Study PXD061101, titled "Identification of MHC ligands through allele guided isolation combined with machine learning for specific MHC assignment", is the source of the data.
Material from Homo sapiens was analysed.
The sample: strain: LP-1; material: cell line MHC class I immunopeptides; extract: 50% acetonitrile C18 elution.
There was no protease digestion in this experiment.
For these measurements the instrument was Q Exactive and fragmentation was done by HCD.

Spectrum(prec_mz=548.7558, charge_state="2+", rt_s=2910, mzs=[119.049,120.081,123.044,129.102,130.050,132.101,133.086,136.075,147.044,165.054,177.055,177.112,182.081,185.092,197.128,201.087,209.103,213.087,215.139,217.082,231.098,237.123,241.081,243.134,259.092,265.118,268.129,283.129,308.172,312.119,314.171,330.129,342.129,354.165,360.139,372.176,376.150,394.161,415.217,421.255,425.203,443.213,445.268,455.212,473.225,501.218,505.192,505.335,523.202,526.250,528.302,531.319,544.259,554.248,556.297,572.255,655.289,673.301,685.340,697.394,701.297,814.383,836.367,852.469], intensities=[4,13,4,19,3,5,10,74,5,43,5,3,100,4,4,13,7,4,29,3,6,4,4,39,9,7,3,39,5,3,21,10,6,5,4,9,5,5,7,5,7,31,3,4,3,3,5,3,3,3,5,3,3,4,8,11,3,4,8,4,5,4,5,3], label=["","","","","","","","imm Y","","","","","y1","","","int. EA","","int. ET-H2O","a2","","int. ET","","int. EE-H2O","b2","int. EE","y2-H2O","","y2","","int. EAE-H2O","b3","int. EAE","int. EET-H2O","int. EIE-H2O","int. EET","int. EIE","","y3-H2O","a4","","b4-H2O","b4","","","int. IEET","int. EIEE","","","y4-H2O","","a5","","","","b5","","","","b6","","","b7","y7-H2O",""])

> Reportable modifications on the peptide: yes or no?
No, none to report.

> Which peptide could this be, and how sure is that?
LEAEIEETY
Certainty: secure

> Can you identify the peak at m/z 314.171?
m/z 314.171 represents b3, namely the first 3 residues (LEA), charge 1+.